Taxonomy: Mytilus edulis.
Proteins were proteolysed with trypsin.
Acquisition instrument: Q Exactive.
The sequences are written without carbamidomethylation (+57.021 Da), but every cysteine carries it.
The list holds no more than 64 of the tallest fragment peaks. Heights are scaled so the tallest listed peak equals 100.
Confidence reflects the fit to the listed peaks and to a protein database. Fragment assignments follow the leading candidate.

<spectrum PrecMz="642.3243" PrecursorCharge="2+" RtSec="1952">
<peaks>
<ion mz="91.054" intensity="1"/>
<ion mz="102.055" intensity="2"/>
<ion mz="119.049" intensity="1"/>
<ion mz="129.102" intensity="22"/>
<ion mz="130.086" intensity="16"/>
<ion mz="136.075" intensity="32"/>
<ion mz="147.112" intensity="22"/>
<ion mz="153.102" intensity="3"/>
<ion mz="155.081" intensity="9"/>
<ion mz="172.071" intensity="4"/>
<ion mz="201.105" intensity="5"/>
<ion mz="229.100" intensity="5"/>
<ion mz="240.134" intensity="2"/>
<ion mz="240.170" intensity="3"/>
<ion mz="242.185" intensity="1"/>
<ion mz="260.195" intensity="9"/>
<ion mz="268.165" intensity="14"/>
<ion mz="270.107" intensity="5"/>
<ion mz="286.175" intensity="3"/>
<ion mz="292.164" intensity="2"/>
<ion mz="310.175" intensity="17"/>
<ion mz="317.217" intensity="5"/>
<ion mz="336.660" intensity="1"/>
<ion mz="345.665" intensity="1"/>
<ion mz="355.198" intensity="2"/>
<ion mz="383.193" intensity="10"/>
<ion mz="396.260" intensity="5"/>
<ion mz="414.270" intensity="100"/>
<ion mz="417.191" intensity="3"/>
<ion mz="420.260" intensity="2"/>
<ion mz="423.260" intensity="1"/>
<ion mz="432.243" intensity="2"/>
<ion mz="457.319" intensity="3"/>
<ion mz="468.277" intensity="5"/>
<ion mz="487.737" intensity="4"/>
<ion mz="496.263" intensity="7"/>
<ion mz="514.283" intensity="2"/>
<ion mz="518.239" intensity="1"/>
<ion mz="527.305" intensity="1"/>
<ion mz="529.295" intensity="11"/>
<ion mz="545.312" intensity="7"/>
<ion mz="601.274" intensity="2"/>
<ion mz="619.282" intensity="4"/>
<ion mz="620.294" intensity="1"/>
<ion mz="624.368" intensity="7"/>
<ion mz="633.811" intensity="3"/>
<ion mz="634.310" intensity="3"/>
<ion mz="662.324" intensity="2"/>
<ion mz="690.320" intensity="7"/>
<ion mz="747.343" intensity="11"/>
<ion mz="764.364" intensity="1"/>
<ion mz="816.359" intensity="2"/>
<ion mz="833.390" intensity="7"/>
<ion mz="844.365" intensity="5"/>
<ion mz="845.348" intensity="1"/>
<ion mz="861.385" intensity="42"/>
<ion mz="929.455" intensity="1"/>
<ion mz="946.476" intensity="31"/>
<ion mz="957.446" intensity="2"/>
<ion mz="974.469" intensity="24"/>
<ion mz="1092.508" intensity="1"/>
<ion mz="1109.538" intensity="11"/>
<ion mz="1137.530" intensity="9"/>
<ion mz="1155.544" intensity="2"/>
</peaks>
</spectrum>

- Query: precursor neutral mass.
  1282.634 Da, found by subtracting 1.00728 from the m/z and multiplying the difference by 2.

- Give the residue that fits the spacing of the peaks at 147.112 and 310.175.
  A residue mass of 163.063, that of tyrosine (Y), matches the observed gap of 163.063.

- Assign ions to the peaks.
  y1 = 147.11; y2 = 310.18; y3 = 423.26; b3 = 417.19; b4 = 518.24; b5 = 619.28; b6 = 690.32; b6 2+ = 345.67; b7 = 747.34; b8 = 861.39; b9 = 974.47; b9 2+ = 487.74; b10 = 1137.53; y1-H2O = 129.10; y1-NH3 = 130.09; y2-H2O = 292.16; y10-H2O = 1109.54; b5-H2O = 601.27; b6-H2O 2+ = 336.66; b8-NH3 = 844.37; b9-NH3 = 957.45; a6 = 662.32; a8 = 833.39; a9 = 946.48; precursor-NH3 2+ = 633.81; internal-GN = 172.07; Imm-E = 102.06; Imm-Y = 136.08; precursor-NH3 2+ isotope = 634.31

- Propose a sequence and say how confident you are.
  1. RMETTAGNLYK | 99%

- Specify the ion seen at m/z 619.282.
  For m/z 619.282, the assignment is b5: the first 5 residues (RMETT), charge 1+.

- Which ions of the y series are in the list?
  y1, y2 and y3.